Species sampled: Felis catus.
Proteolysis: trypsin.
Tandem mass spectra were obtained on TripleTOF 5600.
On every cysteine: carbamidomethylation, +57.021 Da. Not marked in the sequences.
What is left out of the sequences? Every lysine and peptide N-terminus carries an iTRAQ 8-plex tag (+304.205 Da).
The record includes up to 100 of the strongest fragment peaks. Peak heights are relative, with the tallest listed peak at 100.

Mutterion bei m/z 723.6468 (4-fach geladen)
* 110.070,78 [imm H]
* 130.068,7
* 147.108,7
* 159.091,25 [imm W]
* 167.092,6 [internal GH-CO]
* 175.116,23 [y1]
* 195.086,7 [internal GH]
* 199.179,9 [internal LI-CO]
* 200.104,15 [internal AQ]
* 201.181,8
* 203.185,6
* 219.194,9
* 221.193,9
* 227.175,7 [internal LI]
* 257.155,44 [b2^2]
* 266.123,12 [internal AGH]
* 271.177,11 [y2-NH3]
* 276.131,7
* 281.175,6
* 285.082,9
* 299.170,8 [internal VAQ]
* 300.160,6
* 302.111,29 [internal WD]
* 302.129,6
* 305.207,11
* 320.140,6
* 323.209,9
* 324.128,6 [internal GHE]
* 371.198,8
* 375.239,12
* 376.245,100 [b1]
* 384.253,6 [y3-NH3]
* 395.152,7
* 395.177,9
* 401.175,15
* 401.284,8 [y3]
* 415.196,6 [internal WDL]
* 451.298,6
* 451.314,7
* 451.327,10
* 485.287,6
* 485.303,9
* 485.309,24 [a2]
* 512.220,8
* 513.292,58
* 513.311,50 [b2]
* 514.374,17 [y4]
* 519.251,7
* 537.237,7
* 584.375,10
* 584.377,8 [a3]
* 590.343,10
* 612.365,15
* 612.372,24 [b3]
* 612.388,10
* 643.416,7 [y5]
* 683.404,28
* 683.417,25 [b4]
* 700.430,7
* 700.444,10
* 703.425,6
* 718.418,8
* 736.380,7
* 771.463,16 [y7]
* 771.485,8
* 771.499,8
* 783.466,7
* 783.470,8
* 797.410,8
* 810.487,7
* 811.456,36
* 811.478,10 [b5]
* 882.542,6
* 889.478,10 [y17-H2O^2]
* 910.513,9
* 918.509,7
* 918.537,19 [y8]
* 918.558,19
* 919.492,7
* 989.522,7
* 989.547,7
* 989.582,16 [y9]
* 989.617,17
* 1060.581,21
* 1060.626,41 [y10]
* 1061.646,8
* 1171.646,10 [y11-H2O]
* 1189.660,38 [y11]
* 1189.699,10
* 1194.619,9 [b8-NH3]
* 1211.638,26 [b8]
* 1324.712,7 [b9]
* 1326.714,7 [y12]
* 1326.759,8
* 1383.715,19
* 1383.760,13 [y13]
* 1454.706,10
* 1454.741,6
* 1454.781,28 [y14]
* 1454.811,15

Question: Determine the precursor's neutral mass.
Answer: From (m/z − 1.00728) × 4 we get 2890.558 Da.

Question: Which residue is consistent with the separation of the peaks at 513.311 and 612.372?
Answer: Peak-to-peak difference 99.061; matches valine (V), residue mass 99.068.

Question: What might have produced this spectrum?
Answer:
1. AHVAQVWDLIAGHEAAFGAELLLR (prob. 0.99)

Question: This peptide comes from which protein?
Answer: Hemoglobin subunit alpha (GLNE1, M3WAU3), residues 8 to 31.